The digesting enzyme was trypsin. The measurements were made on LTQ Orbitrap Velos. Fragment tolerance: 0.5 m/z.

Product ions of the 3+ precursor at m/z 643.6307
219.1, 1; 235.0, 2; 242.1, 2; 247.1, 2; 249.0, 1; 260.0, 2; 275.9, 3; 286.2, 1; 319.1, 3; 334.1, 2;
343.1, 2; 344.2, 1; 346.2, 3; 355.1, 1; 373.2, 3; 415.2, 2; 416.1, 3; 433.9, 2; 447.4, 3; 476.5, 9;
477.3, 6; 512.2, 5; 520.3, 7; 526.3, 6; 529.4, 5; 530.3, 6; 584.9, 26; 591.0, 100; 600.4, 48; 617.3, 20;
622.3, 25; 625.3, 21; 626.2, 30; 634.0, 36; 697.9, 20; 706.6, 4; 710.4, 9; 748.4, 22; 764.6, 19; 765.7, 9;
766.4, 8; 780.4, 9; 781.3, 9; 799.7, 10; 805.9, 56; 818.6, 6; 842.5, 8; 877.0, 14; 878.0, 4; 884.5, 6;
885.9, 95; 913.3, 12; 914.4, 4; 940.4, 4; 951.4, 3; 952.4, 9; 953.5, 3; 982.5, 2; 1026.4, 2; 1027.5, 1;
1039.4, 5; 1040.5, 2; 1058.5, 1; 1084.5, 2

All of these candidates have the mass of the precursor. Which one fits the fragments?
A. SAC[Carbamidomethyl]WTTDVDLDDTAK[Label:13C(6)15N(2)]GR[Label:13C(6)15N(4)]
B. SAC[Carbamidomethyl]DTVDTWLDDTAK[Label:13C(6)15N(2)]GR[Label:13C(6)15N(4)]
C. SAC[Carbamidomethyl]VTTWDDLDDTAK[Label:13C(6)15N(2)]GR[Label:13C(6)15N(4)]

Candidate B. Matched b and y ions: 7 for A, 12 for B and 7 for C.

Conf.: very strong
Labelled peaks: y10^2 = 591.0; y15^2 = 885.9; y14^2 = 805.9; b6 = 634.0; y13^2 = 748.4; y12^2 = 697.9; y15-H2O^2 = 877.0; y7 = 780.4; y5^2 = 275.9; b4-H2O = 416.1; y8^2 = 447.4; b3 = 319.1